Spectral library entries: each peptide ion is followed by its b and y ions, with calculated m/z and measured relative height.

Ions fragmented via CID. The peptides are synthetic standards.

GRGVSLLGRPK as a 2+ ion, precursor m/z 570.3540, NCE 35
214.130	77	b2
244.166	77	y2
435.282	115	y8^2
448.775	999	b9^2
457.252	346	b5
463.793	77	y9^2
497.301	115	b10^2
541.843	154	y10^2
683.456	154	y6
740.441	77	b8
770.488	115	y7
896.542	38	b9
926.578	230	y9

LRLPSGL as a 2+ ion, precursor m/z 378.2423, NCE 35
132.102	260	y1
189.123	519	y2
240.668	50	b4^2
270.192	669	b2
276.155	80	y3
312.695	120	b6^2
321.700	140	y6^2
373.208	320	y4
383.277	140	b3
480.329	80	b4
486.292	769	y5
567.361	999	b5
624.383	939	b6
642.393	110	y6

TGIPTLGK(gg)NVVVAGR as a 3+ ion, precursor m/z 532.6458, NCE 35
272.160	80	b3
303.178	30	y3
402.246	110	y4
470.261	20	b5
478.785	10	y8^2
498.777	10	b9^2
501.314	140	y5
507.296	30	y9^2
548.311	70	b10^2
563.838	10	y10^2
583.345	40	b6
597.846	50	b11^2
600.383	10	y6
647.380	20	b12^2
662.888	999	y12^2
682.898	10	b13^2
719.430	20	y13^2

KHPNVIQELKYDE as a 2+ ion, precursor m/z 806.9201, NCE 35
263.087	20	y2
266.161	100	b2
426.151	50	y3
473.759	20	b8^2
477.257	20	b4
530.301	50	b9^2
554.246	170	y4
568.795	20	y9^2
576.325	80	b5
594.348	120	b10^2
667.330	290	y5
674.343	120	y11^2
675.880	240	b11^2
689.409	130	b6
733.394	649	b12^2
742.873	929	y12^2
796.372	40	y6
817.468	50	b7
924.431	70	y7
946.510	160	b8
1037.515	110	y8
1059.595	410	b9
1136.583	40	y9
1187.690	160	b10
1250.626	90	y10
1347.679	999	y11
1350.753	10	b11
1484.738	20	y12